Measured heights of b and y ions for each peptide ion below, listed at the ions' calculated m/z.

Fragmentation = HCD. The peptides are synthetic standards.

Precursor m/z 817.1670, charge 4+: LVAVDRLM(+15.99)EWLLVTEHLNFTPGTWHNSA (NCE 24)
- [213.160,397] (b2)
- [284.197,113] (b3)
- [435.199,362] (y8²⁺)
- [522.281,56] (b9²⁺)
- [615.321,65] (b10²⁺)
- [671.863,87] (b11²⁺)
- [728.405,54] (b12²⁺)
- [766.077,54] (b19³⁺)
- [772.337,72] (y7)
- [799.759,103] (b20³⁺)
- [828.463,41] (b14²⁺)
- [856.395,67] (y15²⁺)
- [869.390,570] (y8)
- [905.929,64] (y16²⁺)
- [961.801,52] (y24³⁺)
- [962.471,380] (y17²⁺)
- [970.438,82] (y9)
- [994.824,64] (y25³⁺)
- [1018.056,62] (b17²⁺)
- [1018.503,1000] (y26³⁺)
- [1019.013,86] (y18²⁺)
- [1043.555,107] (b9)
- [1051.526,62] (y27³⁺)
- [1075.077,123] (b18²⁺)
- [1112.053,48] (y19²⁺)
- [1148.612,170] (b19²⁺)
- [1176.574,66] (y20²⁺)
- [1199.135,49] (b20²⁺)

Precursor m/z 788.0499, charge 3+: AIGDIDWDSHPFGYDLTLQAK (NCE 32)
- [147.113,183] (y1)
- [185.128,690] (b2)
- [218.150,319] (y2)
- [242.150,220] (b3)
- [346.208,163] (y3)
- [357.177,365] (b4)
- [459.293,187] (y4)
- [560.340,151] (y5)
- [626.832,102] (y11²⁺)
- [673.424,206] (y6)
- [695.362,65] (y12²⁺)
- [738.878,87] (y13²⁺)
- [788.451,259] (y7)
- [796.391,64] (y14²⁺)
- [889.431,294] (y15²⁺)
- [946.944,265] (y16²⁺)
- [1003.486,167] (y17²⁺)
- [1008.536,167] (y9)
- [1061.000,80] (y18²⁺)
- [1089.510,601] (y19²⁺)
- [1155.604,93] (y10)
- [1252.657,1000] (y11)
- [1389.716,46] (y12)
- [1476.748,50] (y13)
- [1591.775,55] (y14)

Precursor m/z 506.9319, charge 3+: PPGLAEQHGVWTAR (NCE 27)
- [175.119,68] (y1)
- [195.113,24] (b2)
- [347.204,59] (y3)
- [365.218,19] (b4)
- [413.720,147] (y7²⁺)
- [415.711,233] (b8²⁺)
- [444.222,293] (b9²⁺)
- [477.749,45] (y8²⁺)
- [493.756,185] (b10²⁺)
- [533.283,320] (y4)
- [565.298,117] (b6)
- [577.789,111] (y10²⁺)
- [586.796,28] (b11²⁺)
- [632.352,117] (y5)
- [634.331,63] (y11²⁺)
- [637.320,27] (b12²⁺)
- [662.841,280] (y12²⁺)
- [689.373,401] (y6)
- [693.357,151] (b7)
- [711.368,1000] (y13²⁺)
- [826.432,68] (y7)

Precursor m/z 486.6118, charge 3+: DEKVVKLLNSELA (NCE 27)
- [203.139,1000] (y2)
- [245.077,119] (b2)
- [332.182,112] (y3)
- [373.172,91] (b3)
- [472.240,172] (b4)
- [563.827,113] (b10²⁺)
- [571.309,443] (b5)
- [628.348,868] (b11²⁺)
- [684.890,241] (b12²⁺)
- [699.404,60] (b6)
- [812.488,45] (b7)
- [925.572,51] (b8)